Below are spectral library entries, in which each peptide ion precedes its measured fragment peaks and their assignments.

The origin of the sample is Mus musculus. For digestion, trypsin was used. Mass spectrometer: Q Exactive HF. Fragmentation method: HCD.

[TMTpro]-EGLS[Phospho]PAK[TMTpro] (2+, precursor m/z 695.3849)
619.411 | 100 y3; 451.320 | 99 y1; 673.385 | 99 b4-H3PO4;
305.215 | 63 tag ion; 434.257 | 60 b1; 646.398 | 57 prec-H3PO4^2;
230.171 | 52; 655.403 | 38; 388.288 | 35;
1137.669 | 34; 491.279 | 33 b2; 1136.669 | 32;
1131.652 | 31; 238.076 | 30; 266.071 | 27;
301.564 | 27; 576.368 | 26 a3; 1135.664 | 26;
604.364 | 25 b3; 691.395 | 23; 1134.664 | 20;
233.181 | 18; 522.358 | 18 y2; 406.262 | 17 a1;
770.437 | 17 b5-H3PO4; 335.092 | 16; 688.432 | 15 y4-H3PO4;
323.225 | 14; 858.538 | 14 y6-H3PO4; 576.805 | 13;
841.477 | 12 b6-H3PO4; 348.257 | 12; 561.799 | 11;
567.799 | 11; 1154.680 | 11; 1130.652 | 10;
232.177 | 10; 1149.662 | 10; 706.443 | 9;
175.119 | 9; 661.457 | 9; 801.516 | 9 y5-H3PO4;
167.082 | 8; 987.579 | 8; 248.194 | 8;
1062.623 | 7; 136.062 | 7; 716.426 | 6;
742.442 | 6; 671.407 | 6; 392.247 | 6;
722.046 | 6; 173.150 | 6; 207.088 | 6;
1119.651 | 6; 448.751 | 6; 772.488 | 6;
564.404 | 6; 390.246 | 6; 637.391 | 6;
597.815 | 5; 1114.633 | 5; 179.170 | 5;
1153.670 | 5
Confidence: very high, 99%

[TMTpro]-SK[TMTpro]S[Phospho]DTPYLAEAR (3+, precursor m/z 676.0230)
246.156 | 100 y2; 920.485 | 77 y8; 175.119 | 40 y1;
819.437 | 35 y7; 504.803 | 33 b4-H3PO4^2; 876.459 | 30;
230.170 | 28; 451.320 | 20; 305.215 | 19 tag ion;
887.483 | 19; 1617.840 | 16; 555.327 | 15 b5-H3PO4^2;
886.479 | 15; 685.385 | 14 b7-H3PO4^2; 884.473 | 14;
1619.839 | 14; 348.257 | 14; 158.093 | 14 y1-NH3;
447.289 | 13 b3-H3PO4^2; 392.247 | 12 b1; 513.807 | 12;
643.697 | 11 prec-H3PO4^3+i; 1615.830 | 11; 649.367 | 11;
301.567 | 11; 1607.799 | 11; 1613.822 | 10;
200.085 | 10; 885.978 | 10; 388.288 | 9;
229.130 | 9 y2-NH3; 559.319 | 9 y5; 446.236 | 9 y4;
323.225 | 9; 1035.510 | 8 y9; 301.556 | 8;
643.364 | 8 prec-H3PO4^3; 853.482 | 8; 895.486 | 8;
848.462 | 8; 233.129 | 7 PY-CO internal; 851.471 | 7;
136.062 | 7; 233.180 | 7; 1104.533 | 7 y10-H3PO4;
671.387 | 7; 902.474 | 7 y8-H2O; 261.124 | 7 PY internal;
533.312 | 6; 694.388 | 6; 1600.813 | 6;
564.405 | 6; 248.194 | 5; 883.973 | 5;
1599.812 | 5; 412.778 | 5 b2^2; 228.080 | 5;
1605.795 | 5; 136.076 | 5 imm. Y; 374.207 | 5 PYL internal;
724.254 | 5; 553.790 | 5 b4^2; 202.081 | 5;
374.236 | 4
Confidence: very high, 98%